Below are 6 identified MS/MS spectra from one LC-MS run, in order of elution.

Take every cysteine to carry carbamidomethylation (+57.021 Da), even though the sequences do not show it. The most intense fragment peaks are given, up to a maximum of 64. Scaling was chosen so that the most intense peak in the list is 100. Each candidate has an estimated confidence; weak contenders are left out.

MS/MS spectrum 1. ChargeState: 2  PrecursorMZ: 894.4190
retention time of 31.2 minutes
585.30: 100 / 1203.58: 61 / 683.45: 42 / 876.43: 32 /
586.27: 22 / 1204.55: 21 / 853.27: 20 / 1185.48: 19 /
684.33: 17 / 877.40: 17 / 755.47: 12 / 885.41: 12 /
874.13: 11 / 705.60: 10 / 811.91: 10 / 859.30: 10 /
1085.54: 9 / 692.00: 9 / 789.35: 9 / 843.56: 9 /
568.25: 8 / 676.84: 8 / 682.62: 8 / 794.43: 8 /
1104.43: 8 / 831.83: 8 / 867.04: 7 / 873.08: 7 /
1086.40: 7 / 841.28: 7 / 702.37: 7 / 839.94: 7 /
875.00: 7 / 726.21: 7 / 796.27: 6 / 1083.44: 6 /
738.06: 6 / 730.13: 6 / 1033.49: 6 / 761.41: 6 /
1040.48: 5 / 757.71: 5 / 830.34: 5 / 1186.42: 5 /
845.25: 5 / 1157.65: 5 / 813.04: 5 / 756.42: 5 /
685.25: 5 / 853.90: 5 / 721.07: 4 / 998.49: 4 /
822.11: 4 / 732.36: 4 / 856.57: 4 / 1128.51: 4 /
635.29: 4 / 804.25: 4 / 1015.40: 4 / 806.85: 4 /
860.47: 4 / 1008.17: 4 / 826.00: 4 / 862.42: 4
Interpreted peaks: 585.30 (y6), 684.33 (y7), 755.47 (y8), 998.49 (y11), 1085.54 (y12), 1033.49 (b12), 1104.43 (b13), 1203.58 (b14), 568.25 (y6-NH3), 1015.40 (b12-H2O), 1185.48 (b14-H2O), 885.41 (precursor-H2O++), 586.27 (y6 M+1), 756.42 (y8 M+1), 1186.42 (b14-H2O M+1), 1204.55 (b14 M+1)
Peptide: VM[+15.9949]GAAADASDGAAVPANAGR, 0.90
Explained intensity: 45%
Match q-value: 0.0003
Residues the ladder does not order: V1-A8, D10-A12, P15-R20

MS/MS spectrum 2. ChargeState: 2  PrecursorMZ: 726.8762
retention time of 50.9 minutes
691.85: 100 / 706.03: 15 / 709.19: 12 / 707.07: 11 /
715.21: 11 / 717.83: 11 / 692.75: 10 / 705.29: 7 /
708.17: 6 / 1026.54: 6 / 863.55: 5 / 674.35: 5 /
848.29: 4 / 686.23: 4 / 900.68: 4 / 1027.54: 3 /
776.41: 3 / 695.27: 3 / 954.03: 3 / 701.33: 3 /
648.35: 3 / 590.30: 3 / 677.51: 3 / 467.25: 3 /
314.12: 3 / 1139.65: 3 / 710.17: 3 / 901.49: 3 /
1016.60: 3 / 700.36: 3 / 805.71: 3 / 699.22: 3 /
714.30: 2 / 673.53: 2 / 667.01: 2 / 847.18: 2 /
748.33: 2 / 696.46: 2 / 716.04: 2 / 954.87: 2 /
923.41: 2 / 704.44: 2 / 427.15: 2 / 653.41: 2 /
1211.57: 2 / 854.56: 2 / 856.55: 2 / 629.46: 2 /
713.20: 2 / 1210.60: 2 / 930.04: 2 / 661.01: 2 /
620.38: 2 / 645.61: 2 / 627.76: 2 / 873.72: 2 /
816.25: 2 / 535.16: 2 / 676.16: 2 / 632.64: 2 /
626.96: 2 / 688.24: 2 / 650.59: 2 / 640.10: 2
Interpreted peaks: 648.35 (y6), 705.29 (y7), 776.41 (y8), 863.55 (y9), 1026.54 (y10), 1139.65 (y11), 314.12 (b3), 590.30 (b5), 748.33 (b7), 717.83 (precursor-H2O++), 1027.54 (y10 M+1)
Peptide: NQALYSAGPFGTVK, 0.90
Explained intensity: 15%
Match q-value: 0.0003
Residues the ladder does not order: N1-A3, P9-K14

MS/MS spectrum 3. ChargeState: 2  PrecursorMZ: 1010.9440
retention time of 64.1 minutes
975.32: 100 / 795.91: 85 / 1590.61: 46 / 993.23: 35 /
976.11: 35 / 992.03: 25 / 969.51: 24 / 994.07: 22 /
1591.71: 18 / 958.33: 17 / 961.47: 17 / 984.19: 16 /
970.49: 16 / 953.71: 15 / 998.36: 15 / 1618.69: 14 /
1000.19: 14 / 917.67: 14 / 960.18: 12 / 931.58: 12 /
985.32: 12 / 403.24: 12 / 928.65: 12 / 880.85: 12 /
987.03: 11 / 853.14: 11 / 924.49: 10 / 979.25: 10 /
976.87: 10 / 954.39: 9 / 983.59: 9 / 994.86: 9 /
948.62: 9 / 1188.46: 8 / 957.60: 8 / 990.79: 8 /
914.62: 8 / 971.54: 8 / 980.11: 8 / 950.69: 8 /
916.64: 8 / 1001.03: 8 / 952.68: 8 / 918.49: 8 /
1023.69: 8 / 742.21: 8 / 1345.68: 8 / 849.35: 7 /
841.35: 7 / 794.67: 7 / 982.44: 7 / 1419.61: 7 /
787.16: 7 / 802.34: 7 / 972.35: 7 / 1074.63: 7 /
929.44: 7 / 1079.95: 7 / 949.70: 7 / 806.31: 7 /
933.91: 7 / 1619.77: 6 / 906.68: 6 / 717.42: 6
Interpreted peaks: 717.42 (y7), 1590.61 (y15), 795.91 (y15++), 880.85 (y17++), 954.39 (y18++), 1074.63 (b10), 1419.61 (b13), 1618.69 (b15), 1188.46 (y11-H2O), 403.24 (y4 or a4), 1591.71 (y15 M+1), 1619.77 (b15 M+1)
Peptide: IFGLPGDDQMDDDAKPSAE, 0.90
Explained intensity: 25%
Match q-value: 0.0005
Residues the ladder does not order: G3-L4, P5-M10, A14-K15, P16-E19

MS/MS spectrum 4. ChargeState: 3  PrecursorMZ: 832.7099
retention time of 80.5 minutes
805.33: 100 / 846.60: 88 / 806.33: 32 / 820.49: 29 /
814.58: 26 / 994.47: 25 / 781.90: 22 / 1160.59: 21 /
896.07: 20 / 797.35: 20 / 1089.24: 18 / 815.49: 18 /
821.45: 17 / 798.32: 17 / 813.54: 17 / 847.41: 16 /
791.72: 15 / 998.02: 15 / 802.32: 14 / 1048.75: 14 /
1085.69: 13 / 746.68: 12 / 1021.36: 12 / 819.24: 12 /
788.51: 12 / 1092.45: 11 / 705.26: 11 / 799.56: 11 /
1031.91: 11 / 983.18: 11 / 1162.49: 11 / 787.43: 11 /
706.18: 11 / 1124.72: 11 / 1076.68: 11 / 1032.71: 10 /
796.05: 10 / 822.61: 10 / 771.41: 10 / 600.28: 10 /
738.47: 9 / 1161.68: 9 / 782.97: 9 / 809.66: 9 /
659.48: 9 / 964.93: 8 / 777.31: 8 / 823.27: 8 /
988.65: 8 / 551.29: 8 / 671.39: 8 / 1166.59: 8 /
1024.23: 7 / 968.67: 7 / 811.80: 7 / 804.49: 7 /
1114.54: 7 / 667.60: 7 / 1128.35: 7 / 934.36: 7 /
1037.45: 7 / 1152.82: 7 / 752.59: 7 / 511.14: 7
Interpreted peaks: 705.26 (y6), 820.49 (y7), 934.36 (y8), 1021.36 (y9), 511.14 (y9++), 1092.45 (y10), 846.60 (y15++), 896.07 (y16++), 1085.69 (y19++), 805.33 (b6), 1162.49 (b9), 738.47 (b12++), 781.90 (b13++), 802.32 (y7-H2O), 777.31 (a6), 806.33 (b6 M+1), 821.45 (y7 M+1)
Peptide: YYDTYVPFLLEASNDDNSDVR, 0.99
Explained intensity: 43%
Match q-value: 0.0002
Residues the ladder does not order: D3-Y5, P7-L9, L10-E11, D16-R21

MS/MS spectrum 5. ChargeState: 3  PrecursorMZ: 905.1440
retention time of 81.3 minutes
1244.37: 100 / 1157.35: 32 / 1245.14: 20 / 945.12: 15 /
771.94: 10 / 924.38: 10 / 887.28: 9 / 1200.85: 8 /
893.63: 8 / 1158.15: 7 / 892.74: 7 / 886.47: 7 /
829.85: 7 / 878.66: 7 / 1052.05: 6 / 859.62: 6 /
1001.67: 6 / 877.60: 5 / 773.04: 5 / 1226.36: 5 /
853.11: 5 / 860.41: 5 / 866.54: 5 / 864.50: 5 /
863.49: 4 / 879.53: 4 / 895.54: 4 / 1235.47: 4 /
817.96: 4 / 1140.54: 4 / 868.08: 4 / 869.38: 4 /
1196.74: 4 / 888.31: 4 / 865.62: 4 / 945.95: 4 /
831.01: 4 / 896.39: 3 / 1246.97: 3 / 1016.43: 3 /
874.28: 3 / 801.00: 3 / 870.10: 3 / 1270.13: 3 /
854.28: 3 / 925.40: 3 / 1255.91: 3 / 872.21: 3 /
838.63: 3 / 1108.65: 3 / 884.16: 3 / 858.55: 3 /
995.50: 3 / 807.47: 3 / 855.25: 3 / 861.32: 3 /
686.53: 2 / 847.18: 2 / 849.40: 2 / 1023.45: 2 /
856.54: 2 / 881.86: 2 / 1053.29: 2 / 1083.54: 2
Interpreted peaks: 924.38 (y8), 1023.45 (y9), 945.12 (y17++), 1157.35 (y21++), 771.94 (y21+++), 1200.85 (y22++), 1244.37 (y23++), 925.40 (y8 M+1)
Peptide: IISSPLTLASWGDVIHVPSYESVSR, 0.99
Explained intensity: 42%
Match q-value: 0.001
Residues the ladder does not order: P5-L8, A9-H16, P18-R25

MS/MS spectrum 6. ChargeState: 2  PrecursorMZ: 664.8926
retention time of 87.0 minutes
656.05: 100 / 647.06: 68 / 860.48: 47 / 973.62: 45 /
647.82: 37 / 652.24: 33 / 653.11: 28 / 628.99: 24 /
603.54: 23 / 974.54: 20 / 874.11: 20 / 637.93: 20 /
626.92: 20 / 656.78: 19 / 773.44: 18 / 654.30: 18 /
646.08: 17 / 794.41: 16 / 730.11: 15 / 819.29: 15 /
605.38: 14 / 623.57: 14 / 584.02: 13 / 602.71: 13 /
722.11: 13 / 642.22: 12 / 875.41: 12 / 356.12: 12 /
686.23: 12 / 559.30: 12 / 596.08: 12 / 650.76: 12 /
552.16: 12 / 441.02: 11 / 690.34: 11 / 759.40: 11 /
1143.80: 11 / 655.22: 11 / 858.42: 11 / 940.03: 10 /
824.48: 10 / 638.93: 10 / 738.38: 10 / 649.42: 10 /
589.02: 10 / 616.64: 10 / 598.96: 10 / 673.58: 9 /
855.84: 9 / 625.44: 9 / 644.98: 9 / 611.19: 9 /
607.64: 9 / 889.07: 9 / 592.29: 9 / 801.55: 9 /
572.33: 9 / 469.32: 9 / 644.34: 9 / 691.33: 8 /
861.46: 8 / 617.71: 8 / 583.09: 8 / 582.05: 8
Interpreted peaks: 559.30 (y5), 773.44 (y7), 860.48 (y8), 973.62 (y9), 1143.80 (y11), 356.12 (b4), 469.32 (b5), 824.48 (b9-NH3), 656.05 (precursor-H2O++), 861.46 (y8 M+1), 974.54 (y9 M+1)
Peptide: GQGIISTLADLLK, 0.90
Explained intensity: 28%
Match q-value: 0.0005
Residues the ladder does not order: G1-Q2, G3-I4, T7-L8, A9-K13

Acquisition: The proteins had been digested by trypsin. Fragmentation mode: CID. The fragment scans are low resolution (about ±0.5 m/z).